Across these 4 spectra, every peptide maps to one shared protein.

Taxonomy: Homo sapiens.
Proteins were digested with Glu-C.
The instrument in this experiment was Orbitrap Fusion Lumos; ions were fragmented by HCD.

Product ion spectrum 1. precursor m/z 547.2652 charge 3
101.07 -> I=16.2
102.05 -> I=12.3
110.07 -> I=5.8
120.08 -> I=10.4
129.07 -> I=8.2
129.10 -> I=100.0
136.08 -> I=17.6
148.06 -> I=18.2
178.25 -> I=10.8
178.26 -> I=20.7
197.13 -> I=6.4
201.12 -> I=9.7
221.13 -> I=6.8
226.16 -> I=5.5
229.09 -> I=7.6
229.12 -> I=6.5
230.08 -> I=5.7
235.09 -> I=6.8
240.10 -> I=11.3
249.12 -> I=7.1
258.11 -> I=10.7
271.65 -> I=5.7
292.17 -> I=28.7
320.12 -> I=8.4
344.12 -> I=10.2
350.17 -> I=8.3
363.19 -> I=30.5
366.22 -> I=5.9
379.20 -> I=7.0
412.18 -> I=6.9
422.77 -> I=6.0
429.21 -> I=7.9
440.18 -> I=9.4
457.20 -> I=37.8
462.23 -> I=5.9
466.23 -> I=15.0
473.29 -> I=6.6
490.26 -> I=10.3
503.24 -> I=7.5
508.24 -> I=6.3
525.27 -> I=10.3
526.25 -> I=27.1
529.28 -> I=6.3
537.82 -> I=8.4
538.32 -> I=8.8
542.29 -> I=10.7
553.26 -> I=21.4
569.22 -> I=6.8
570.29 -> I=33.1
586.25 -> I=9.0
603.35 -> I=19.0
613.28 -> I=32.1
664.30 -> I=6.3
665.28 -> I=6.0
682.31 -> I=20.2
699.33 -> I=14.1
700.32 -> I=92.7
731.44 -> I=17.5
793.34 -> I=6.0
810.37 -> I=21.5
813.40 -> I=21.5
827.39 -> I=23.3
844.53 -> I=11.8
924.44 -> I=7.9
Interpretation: IDNNIEQISSYKSE [0.99]
Matched peaks: y_6 (700.32), b_4 (457.20), b_5 (570.29), y_5 (613.28), y_3 (363.19), internal YK (292.17), y_4 (526.25), b_7 (827.39), y_7 (813.40), b_7-NH3 (810.37), b_5-NH3 (553.26), b_6-NH3 (682.31), y_1 (148.06), imm(Y) (136.08), imm(Q) (101.07), internal SSYK (466.23), b_6 (699.33), imm(E) (102.05), internal EQ-H2O (240.10), a_5 (542.29), internal EQ (258.11), internal DNN (344.12), a_2 (201.12), b_4-NH3 (440.18), a_4 (429.21), y_8-NH3 (924.44), internal NN (229.09), internal SYK (379.20), y_2 (235.09), b_2 (229.12), y_4-H2O (508.24), y_8-H2O²⁺ (462.23), internal DN (230.08)

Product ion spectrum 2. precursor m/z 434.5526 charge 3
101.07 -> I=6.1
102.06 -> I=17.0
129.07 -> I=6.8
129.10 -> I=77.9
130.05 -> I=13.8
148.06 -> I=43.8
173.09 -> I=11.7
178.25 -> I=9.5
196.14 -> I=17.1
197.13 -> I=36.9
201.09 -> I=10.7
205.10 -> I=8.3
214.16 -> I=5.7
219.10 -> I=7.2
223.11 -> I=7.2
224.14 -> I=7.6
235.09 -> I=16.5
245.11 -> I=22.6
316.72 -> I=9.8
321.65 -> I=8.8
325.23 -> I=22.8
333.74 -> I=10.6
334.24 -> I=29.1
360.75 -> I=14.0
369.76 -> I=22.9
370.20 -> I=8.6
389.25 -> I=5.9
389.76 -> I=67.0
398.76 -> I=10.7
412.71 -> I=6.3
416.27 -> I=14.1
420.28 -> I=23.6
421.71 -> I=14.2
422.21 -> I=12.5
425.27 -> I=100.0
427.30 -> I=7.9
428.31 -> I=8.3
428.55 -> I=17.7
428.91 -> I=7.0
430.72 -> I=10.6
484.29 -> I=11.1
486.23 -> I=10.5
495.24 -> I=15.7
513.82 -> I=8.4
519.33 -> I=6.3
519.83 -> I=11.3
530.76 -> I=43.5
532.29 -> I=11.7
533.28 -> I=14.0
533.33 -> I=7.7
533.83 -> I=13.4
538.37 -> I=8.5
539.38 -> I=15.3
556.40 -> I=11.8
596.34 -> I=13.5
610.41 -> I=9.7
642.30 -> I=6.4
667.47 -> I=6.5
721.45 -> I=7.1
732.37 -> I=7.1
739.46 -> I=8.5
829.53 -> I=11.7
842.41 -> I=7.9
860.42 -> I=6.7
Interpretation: QLAEQNRKDAE [0.99]
Matched peaks: y_1 (148.06), y_9²⁺ (530.76), prec-H2O³⁺ (428.55), imm(E) (102.06), y_8²⁺ (495.24), y_7-H2O²⁺ (421.71), b_9-H2O²⁺ (533.28), y_1-H2O (130.05), y_7-NH3²⁺ (422.21), y_2-H2O (201.09), y_7²⁺ (430.72), y_8-H2O²⁺ (486.23), y_7-H2O (842.41), b_2-H2O (224.14), y_2 (219.10), y_6 (732.37), y_7 (860.42), a_1 (101.07), a_2 (214.16)

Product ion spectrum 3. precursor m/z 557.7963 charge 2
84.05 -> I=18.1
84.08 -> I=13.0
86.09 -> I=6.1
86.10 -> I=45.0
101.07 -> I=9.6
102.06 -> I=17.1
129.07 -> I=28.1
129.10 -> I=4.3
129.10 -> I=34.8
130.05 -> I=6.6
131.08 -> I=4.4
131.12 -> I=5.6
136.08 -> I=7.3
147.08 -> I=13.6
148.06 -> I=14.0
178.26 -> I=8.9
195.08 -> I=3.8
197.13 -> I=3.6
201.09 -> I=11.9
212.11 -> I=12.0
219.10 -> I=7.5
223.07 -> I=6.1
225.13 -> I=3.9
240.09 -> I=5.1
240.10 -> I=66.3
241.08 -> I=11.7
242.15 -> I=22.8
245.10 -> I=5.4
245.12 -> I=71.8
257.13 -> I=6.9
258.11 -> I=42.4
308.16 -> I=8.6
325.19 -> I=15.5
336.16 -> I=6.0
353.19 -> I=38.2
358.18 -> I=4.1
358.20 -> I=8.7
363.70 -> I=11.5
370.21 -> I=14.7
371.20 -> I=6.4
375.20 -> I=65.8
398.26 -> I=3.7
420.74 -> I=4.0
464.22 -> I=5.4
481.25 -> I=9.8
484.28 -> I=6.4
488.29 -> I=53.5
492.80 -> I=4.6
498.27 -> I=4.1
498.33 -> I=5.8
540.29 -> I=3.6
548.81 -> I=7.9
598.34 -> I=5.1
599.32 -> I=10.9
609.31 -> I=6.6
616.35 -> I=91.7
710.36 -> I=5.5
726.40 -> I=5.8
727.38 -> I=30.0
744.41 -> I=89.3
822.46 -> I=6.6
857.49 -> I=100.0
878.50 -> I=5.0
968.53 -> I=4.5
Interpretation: EQLQQIRAE [0.99]
Matched peaks: y_7 (857.49), y_5 (616.35), y_6 (744.41), b_2-H2O (240.10), y_3 (375.20), y_4 (488.29), imm(L/I) (86.10), b_2 (258.11), b_3-H2O (353.19), y_6-NH3 (727.38), internal QL (242.15), imm(E-H2O) (84.05), a_1 (102.06), internal QLQ (370.21), y_1 (148.06), y_2-H2O (201.09), b_2-NH3 (241.08), y_6-H2O²⁺ (363.70), y_5-NH3 (599.32), b_4-H2O (481.25), imm(Q) (101.07), y_2 (219.10), internal QQ (257.13), b_5-H2O (609.31), y_1-H2O (130.05), b_8²⁺ (484.28), b_3 (371.20), y_6-H2O (726.40), y_5-H2O (598.34), b_7-H2O (878.50), y_8-NH3 (968.53), internal QLQQ (498.27), y_3-NH3 (358.18), y_7-NH3²⁺ (420.74), internal QIR (398.26)

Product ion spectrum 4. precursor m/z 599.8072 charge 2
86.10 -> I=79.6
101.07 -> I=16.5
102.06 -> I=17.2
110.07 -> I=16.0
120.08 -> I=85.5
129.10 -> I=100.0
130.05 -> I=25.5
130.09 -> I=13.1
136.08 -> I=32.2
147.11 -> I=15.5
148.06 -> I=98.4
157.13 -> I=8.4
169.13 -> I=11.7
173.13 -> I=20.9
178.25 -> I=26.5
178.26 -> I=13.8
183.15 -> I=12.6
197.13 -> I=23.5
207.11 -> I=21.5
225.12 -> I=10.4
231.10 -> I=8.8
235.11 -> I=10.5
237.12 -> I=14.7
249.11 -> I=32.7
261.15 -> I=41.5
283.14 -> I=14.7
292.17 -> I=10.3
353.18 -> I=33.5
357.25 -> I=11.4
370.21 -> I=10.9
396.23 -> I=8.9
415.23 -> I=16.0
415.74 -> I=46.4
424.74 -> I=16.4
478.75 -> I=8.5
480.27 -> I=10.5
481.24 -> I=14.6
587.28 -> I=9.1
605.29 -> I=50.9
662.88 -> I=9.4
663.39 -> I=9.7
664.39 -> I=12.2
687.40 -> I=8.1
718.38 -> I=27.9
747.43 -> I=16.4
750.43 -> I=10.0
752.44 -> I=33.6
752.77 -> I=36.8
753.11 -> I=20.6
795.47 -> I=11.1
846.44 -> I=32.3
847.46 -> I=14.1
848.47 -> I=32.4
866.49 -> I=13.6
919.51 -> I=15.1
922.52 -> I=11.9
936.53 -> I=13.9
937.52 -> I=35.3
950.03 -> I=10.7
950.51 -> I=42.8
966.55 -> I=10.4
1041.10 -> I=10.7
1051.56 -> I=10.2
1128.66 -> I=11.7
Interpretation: [Gln->pyro-Glu]-QLQQIRAETE [0.99]
Matched peaks: y_1 (148.06), imm(L/I) (86.10), y_5 (605.29), b_8 (950.51), b_3 (353.18), y_2 (249.11), y_7 (846.44), y_6 (718.38), y_1-H2O (130.05), a_2 (197.13), b_2-H2O (207.11), imm(E) (102.06), imm(Q) (101.07), b_4 (481.24), a_8 (922.52), internal LQQ (370.21), b_2 (225.12), b_9 (1051.56), b_6 (750.43), y_5-H2O (587.28), y_2-H2O (231.10), y_8-H2O²⁺ (478.75)

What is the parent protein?
Keratin, type I cytoskeletal 10 (KRT10, P13645).

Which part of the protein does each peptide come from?
QLAEQNRKDAE (327-337), IDNNIEQISSYKSE (351-364), EQLQQIRAE (416-424), QLQQIRAETE (417-426).

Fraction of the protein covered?
6% of the sequence (36 out of 584 residues).